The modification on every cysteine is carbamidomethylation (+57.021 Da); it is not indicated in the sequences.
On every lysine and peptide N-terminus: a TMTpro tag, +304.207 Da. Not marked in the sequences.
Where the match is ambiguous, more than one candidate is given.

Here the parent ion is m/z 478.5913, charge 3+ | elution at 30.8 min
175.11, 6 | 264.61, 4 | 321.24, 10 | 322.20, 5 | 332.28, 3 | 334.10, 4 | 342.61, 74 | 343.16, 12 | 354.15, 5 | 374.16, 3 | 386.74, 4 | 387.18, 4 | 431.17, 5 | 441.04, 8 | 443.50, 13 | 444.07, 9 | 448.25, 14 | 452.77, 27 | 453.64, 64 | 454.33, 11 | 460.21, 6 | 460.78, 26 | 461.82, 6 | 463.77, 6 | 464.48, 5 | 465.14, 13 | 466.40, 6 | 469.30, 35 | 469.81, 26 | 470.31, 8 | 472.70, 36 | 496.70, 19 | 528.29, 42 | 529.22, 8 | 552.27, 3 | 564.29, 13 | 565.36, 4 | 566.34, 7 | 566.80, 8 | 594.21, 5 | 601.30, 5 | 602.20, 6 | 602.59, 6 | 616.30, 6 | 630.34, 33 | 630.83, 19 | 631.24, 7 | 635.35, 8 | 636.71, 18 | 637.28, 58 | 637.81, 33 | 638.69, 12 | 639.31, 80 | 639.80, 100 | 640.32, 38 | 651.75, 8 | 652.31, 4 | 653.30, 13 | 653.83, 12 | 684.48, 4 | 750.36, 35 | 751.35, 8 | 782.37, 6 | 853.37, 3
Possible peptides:
1. CVADRPGAQR | firm
PTMs: only the fixed ones
Cleavages seen: 9 of 9
Taxon: Streptomyces formicae
Ion assignments: 175.11 = y1, 374.16 = y3, 431.17 = y4, 528.29 = y5, 264.61 = y5²⁺, 684.48 = y6, 342.61 = y6²⁺, 465.14 = b1, 564.29 = b2, 635.35 = b3, 750.36 = b4, 453.64 = b5²⁺, 566.34 = b8²⁺, 630.34 = b9²⁺, 472.70 = prec-H2O³⁺, 529.22 = y5 13C, 565.36 = b2 13C, 751.35 = b4 13C

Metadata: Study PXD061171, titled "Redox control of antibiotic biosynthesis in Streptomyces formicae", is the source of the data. The sample originates from Streptomyces formicae. Experimental condition: material: whole-cell biomass; medium: SFM agar; time: 5 days growth. Enzymatic digestion was performed using trypsin. MS2 spectra: CID, acquired on Orbitrap Eclipse. MS2 resolution: low (0.5 m/z tolerance).